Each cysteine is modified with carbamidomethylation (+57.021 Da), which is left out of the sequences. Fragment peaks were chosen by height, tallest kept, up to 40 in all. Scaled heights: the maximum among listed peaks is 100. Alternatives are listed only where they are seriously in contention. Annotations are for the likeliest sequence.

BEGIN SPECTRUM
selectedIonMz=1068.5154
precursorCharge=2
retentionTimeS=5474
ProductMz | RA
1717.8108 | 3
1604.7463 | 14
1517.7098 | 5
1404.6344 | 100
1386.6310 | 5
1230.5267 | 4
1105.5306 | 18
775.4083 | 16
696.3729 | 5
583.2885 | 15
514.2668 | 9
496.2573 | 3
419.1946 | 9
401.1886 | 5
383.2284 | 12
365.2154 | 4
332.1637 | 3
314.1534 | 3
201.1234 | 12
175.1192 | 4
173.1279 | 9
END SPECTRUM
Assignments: 173.1279 -> a2+, 175.1192 -> y1+, 201.1234 -> b2+, 314.1534 -> b3-H2O+, 332.1637 -> b3+, 401.1886 -> b4-H2O+, 419.1946 -> b4+, 514.2668 -> b5-H2O+, 775.4083 -> y8+, 1105.5306 -> y12+, 1386.6310 -> y15-H2O+, 1404.6344 -> y15+, 1517.7098 -> y16+, 1604.7463 -> y17+, 1717.8108 -> y18+
Interpretation: TVMSLSLPSDGTGDSSPGSGKR
ID confidence: highly likely
Theoretical neutral mass: 2135.0165 Da
Precursor error: -0.1 ppm
Intensity explained: 83%
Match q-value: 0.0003
Protein: G protein-regulated inducer of neurite outgrowth 3 (Gprin3, Q8BWS5)
Location: 590-611
Precursor neutral mass: 2135.016 Da
Residues the ladder does not order: T1-V2, P8-D10, G11-D14, S15-K21

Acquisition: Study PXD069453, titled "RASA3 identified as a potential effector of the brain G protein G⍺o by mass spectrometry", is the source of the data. In terms of species, the sample is from Mus musculus. Recorded for this sample: material: whole brain lysate immunoprecipitate; treatment: anti-Gαo IP, GTPγS; dose: 100 µM nucleotide; extract: gel plug in-gel tryptic digest. The enzyme used for digestion was trypsin. Instrument for these spectra: Q Exactive Plus.